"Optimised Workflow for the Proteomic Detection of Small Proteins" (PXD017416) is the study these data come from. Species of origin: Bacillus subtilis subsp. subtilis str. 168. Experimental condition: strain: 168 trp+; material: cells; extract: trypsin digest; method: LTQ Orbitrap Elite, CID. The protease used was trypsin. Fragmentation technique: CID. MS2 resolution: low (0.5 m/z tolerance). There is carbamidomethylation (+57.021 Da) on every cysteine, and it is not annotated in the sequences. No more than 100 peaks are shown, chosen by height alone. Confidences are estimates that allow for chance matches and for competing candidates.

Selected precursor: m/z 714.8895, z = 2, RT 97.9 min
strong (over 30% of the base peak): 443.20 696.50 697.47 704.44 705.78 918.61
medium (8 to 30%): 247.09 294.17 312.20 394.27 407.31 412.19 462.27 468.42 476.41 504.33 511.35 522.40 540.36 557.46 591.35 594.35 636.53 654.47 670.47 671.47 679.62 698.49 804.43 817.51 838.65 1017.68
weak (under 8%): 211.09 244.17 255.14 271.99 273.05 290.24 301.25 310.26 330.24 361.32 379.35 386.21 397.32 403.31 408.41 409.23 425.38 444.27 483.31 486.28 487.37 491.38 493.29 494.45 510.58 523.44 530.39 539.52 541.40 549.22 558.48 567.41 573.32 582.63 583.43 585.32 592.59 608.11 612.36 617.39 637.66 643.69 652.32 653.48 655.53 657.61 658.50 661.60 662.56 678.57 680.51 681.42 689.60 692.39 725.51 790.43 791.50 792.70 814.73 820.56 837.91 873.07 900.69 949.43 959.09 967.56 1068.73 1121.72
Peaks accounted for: 290.24 -> y2 +DR | 361.32 -> y3 +A | 462.27 -> y4 +T | 591.35 -> y5 +E | 704.44 -> y6 +I | 817.51 -> y7 +I | 918.61 -> y8 +T | 1017.68 -> y9 +V | 412.19 -> b4 | 511.35 -> b5 +V | 612.36 -> b6 +T | 725.51 -> b7 +I | 838.65 -> b8 +I | 967.56 -> b9 +E | 1068.73 -> b10 +T | 636.53 -> y12-18^2 | 394.27 -> b4-18 | 493.29 -> b5-18 | 594.35 -> b6-18 | 820.56 -> b8-18 | 1121.72 -> b11-18 | 483.31 -> a5 | 705.78 -> precursor-18^2
Best match: [Delta:H(2)C(2)]-LGSQVTIIETADR, 70%
Precursor neutral mass: 1427.764 Da